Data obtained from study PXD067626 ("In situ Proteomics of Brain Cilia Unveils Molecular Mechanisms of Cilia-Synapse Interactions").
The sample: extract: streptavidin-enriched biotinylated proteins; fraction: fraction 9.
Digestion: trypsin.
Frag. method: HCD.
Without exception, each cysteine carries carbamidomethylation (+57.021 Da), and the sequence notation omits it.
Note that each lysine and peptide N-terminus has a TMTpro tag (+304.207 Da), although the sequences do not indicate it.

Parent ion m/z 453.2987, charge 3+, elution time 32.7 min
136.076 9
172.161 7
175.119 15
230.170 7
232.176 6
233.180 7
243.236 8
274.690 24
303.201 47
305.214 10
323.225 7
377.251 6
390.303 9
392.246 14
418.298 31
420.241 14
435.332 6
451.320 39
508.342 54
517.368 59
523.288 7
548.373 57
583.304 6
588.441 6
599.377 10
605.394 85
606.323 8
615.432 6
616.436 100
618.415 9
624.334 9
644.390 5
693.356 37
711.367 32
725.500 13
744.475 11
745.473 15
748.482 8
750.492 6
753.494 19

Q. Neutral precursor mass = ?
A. Result 1356.874 Da; calc: (m/z − 1.00728) × 3.

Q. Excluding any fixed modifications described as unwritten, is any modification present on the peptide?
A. No.

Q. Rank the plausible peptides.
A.
#1 IVVHPGK, probability 99%

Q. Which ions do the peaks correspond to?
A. 303.20 [y3++] | 305.21 [intact tag] | 377.25 [b4++] | 390.30 [a1] | 418.30 [b1] | 451.32 [y1] | 508.34 [y2] | 517.37 [b2] | 588.44 [a3] | 605.39 [y3] | 616.44 [b3] | 725.50 [a4] | 753.49 [b4]

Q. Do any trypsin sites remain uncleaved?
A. There are none.